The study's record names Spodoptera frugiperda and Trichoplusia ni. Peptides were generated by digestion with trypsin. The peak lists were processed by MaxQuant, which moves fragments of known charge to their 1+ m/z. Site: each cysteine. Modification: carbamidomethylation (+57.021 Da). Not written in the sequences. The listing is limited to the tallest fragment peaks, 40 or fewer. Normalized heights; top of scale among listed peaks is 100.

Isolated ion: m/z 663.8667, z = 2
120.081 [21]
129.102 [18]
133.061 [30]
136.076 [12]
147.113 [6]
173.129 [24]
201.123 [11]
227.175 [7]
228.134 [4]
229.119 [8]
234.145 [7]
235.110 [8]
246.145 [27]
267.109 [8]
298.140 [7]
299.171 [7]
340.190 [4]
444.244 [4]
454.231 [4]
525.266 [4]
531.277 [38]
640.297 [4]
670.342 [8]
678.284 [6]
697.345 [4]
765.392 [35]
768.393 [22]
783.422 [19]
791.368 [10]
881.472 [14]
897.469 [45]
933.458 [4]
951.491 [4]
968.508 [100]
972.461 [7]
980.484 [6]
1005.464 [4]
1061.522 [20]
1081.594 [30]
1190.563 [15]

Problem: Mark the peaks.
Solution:
133.061,y1 +N
246.145,y2 +L
201.123,b2 +SI
444.244,b4 +KD
670.342,b6 +PE
783.422,b7 +L
897.469,b8 +N
968.508,b9 +A
1081.594,b10 +L
228.134,y2-H2O
229.119,y2-NH3
173.129,a2
227.175,internal LL
299.171,internal LNA
454.231,internal PELN
525.266,internal PELNA

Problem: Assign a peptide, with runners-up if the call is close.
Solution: SIKDPELNALLN
Est. probability: 99%

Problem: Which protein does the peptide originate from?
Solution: Proliferation-associated protein 2G4 (LOC118268095, A0A2H1WJA6, Spodoptera frugiperda), residues 343 to 354; it is shared, with other genes numbering 1.

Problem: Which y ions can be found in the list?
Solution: y1 and y2.